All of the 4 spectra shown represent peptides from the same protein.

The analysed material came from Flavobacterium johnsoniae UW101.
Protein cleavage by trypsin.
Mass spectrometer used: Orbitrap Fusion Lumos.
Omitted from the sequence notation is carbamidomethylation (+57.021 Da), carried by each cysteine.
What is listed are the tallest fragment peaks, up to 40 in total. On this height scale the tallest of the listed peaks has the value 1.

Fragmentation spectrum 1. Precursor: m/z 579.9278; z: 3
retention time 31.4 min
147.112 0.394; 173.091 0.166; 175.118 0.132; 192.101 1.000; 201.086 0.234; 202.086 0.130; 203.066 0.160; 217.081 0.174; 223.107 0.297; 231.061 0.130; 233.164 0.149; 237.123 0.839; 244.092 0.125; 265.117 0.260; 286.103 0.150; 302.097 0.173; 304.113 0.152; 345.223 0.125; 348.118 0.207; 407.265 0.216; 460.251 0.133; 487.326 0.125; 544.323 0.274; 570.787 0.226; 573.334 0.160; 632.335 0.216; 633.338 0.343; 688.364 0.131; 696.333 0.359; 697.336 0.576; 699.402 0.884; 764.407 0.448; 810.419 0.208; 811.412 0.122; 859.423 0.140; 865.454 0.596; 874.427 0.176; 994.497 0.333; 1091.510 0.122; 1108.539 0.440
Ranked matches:
  YTDSYNETGYHFIK (confident, 99%)
Peak assignments:
147.112 0.394 (y1); 173.091 0.166 (none); 175.118 0.132 (none); 192.101 1.000 (none); 201.086 0.234 (none); 202.086 0.130 (none); 203.066 0.160 (none); 217.081 0.174 (none); 223.107 0.297 (none); 231.061 0.130 (none); 233.164 0.149 (none); 237.123 0.839 (a2); 244.092 0.125 (none); 265.117 0.260 (b2); 286.103 0.150 (internal TDS-18); 302.097 0.173 (none); 304.113 0.152 (internal TDS); 345.223 0.125 (none); 348.118 0.207 (none); 407.265 0.216 (y3); 460.251 0.133 (none); 487.326 0.125 (none); 544.323 0.274 (y4); 570.787 0.226 (none); 573.334 0.160 (none); 632.335 0.216 (none); 633.338 0.343 (none); 688.364 0.131 (none); 696.333 0.359 (none); 697.336 0.576 (none); 699.402 0.884 (none); 764.407 0.448 (y6); 810.419 0.208 (none); 811.412 0.122 (none); 859.423 0.140 (none); 865.454 0.596 (y7); 874.427 0.176 (none); 994.497 0.333 (y8); 1091.510 0.122 (y9-17); 1108.539 0.440 (y9)

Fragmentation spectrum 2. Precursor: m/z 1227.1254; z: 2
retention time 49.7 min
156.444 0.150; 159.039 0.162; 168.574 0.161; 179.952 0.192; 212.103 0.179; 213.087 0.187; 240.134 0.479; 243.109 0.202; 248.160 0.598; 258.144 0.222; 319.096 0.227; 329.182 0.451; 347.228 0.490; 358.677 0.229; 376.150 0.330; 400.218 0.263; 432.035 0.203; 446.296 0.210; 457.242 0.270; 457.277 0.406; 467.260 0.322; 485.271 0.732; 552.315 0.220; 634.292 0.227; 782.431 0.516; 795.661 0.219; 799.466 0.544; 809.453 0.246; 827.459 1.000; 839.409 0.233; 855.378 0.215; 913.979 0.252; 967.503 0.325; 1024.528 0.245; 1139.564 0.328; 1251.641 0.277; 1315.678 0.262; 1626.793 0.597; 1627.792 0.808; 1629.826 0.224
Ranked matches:
  KEAGVTAGLPDYINGWGFMVVTK (confident, 98%)
Peak assignments:
156.444 0.150 (none); 159.039 0.162 (none); 168.574 0.161 (none); 179.952 0.192 (none); 212.103 0.179 (none); 213.087 0.187 (internal PD); 240.134 0.479 (b2-18); 243.109 0.202 (none); 248.160 0.598 (y2); 258.144 0.222 (b2); 319.096 0.227 (none); 329.182 0.451 (b3); 347.228 0.490 (y3); 358.677 0.229 (none); 376.150 0.330 (internal PDY); 400.218 0.263 (none); 432.035 0.203 (none); 446.296 0.210 (y4); 457.242 0.270 (none); 457.277 0.406 (a5); 467.260 0.322 (b5-18); 485.271 0.732 (b5); 552.315 0.220 (none); 634.292 0.227 (none); 782.431 0.516 (none); 795.661 0.219 (none); 799.466 0.544 (a9); 809.453 0.246 (b9-18); 827.459 1.000 (b9); 839.409 0.233 (none); 855.378 0.215 (none); 913.979 0.252 (none); 967.503 0.325 (y8); 1024.528 0.245 (y9); 1139.564 0.328 (none); 1251.641 0.277 (y11); 1315.678 0.262 (b13); 1626.793 0.597 (y14); 1627.792 0.808 (y14 13C); 1629.826 0.224 (none)

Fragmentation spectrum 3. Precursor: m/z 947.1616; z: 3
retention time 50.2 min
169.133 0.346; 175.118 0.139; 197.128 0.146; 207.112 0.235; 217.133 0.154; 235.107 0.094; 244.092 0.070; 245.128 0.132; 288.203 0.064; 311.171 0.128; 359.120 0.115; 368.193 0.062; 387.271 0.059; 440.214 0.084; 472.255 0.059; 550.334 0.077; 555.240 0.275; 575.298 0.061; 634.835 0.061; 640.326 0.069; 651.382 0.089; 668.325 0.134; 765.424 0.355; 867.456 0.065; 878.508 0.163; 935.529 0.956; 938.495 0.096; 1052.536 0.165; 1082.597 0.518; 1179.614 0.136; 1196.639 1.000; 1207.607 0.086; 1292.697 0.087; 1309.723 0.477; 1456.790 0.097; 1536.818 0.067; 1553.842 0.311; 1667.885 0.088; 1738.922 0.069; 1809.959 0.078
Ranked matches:
  YAPVNEDIKAANPFLNFGINTYVIR (confident, 99%)
Peak assignments:
169.133 0.346 (internal PV-28); 175.118 0.139 (y1); 197.128 0.146 (internal PV); 207.112 0.235 (a2); 217.133 0.154 (internal PF-28); 235.107 0.094 (b2); 244.092 0.070 (internal NE); 245.128 0.132 (internal PF); 288.203 0.064 (y2); 311.171 0.128 (internal PVN); 359.120 0.115 (internal NED); 368.193 0.062 (none); 387.271 0.059 (y3); 440.214 0.084 (internal PVNE); 472.255 0.059 (internal NPFL); 550.334 0.077 (y4); 555.240 0.275 (internal PVNED); 575.298 0.061 (none); 634.835 0.061 (none); 640.326 0.069 (none); 651.382 0.089 (y5); 668.325 0.134 (internal PVNEDI); 765.424 0.355 (y6); 867.456 0.065 (none); 878.508 0.163 (y7); 935.529 0.956 (y8); 938.495 0.096 (none); 1052.536 0.165 (none); 1082.597 0.518 (y9); 1179.614 0.136 (y10-17); 1196.639 1.000 (y10); 1207.607 0.086 (none); 1292.697 0.087 (y11-17); 1309.723 0.477 (y11); 1456.790 0.097 (y12); 1536.818 0.067 (y13-17); 1553.842 0.311 (y13); 1667.885 0.088 (y14); 1738.922 0.069 (y15); 1809.959 0.078 (y16)

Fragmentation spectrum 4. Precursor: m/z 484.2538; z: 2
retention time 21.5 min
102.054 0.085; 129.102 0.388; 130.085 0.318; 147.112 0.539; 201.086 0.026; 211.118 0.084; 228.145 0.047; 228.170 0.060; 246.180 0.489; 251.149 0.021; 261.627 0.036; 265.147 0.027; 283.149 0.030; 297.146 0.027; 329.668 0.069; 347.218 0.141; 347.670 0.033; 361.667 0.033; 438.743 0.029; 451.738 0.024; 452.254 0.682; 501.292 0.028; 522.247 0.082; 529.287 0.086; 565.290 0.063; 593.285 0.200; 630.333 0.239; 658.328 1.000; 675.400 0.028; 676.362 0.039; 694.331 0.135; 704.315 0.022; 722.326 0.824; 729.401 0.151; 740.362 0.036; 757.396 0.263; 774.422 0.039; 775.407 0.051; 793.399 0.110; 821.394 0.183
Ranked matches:
  ARFM[Oxidation]AEVK (confident, 99%)
Peak assignments:
102.054 0.085 (Imm-E); 129.102 0.388 (y1-18); 130.085 0.318 (y1-17); 147.112 0.539 (y1); 201.086 0.026 (internal AE); 211.118 0.084 (b2-17); 228.145 0.047 (b2); 228.170 0.060 (y2-18); 246.180 0.489 (y2); 251.149 0.021 (none); 261.627 0.036 (b4^2); 265.147 0.027 (none); 283.149 0.030 (none); 297.146 0.027 (b5^2); 329.668 0.069 (none); 347.218 0.141 (a3); 347.670 0.033 (none); 361.667 0.033 (b6^2); 438.743 0.029 (none); 451.738 0.024 (none); 452.254 0.682 (prec-64^2); 501.292 0.028 (none); 522.247 0.082 (b4); 529.287 0.086 (b5-64); 565.290 0.063 (a5); 593.285 0.200 (b5); 630.333 0.239 (none); 658.328 1.000 (b6-64); 675.400 0.028 (none); 676.362 0.039 (y6-64); 694.331 0.135 (a6); 704.315 0.022 (b6-18); 722.326 0.824 (b6); 729.401 0.151 (none); 740.362 0.036 (y6); 757.396 0.263 (b7-64); 774.422 0.039 (none); 775.407 0.051 (none); 793.399 0.110 (a7); 821.394 0.183 (b7)

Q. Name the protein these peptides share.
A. RagB/SusD domain protein (Fjoh_1561, A5FJL9).

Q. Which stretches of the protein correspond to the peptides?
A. ARFMAEVK (140-147), KEAGVTAGLPDYINGWGFMVVTK (314-336), YTDSYNETGYHFIK (372-385), YAPVNEDIKAANPFLNFGINTYVIR (386-410).

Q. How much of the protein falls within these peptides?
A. 14% (70 of 511 residues).